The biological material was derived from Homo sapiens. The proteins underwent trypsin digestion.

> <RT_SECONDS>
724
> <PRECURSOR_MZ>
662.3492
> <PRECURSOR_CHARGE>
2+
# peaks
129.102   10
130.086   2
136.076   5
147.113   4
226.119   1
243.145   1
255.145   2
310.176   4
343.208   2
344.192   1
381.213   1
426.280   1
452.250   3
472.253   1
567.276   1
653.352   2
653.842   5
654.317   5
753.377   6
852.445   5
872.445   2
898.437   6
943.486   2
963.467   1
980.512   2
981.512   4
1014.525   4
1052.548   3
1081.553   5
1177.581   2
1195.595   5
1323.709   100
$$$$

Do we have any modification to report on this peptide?
No.

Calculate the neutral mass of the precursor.
1322.684 Da; that is (m/z − 1.00728) times 2.

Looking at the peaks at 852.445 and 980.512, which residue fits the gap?
The gap equals 128.067 and corresponds to glutamine (Q), which has a residue mass of 128.059.

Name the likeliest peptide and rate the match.
KNTQVVSDAAYK
Reliability: near certain, 99%
Other contenders: none

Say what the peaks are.
129.102 → y1-18
130.086 → y1-17
136.076 → Imm-Y
147.113 → y1
226.119 → b2-17
243.145 → b2
310.176 → y2
344.192 → b3
381.213 → y3
452.250 → y4
472.253 → b4
567.276 → y5
653.842 → precursor-17^2
753.377 → y7
852.445 → y8
872.445 → b8
943.486 → b9
980.512 → y9
1014.525 → b10
1081.553 → y10
1177.581 → b11
1195.595 → y11

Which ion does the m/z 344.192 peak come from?
The peak at m/z 344.192 is b3: the first 3 residues (KNT), charge 1+.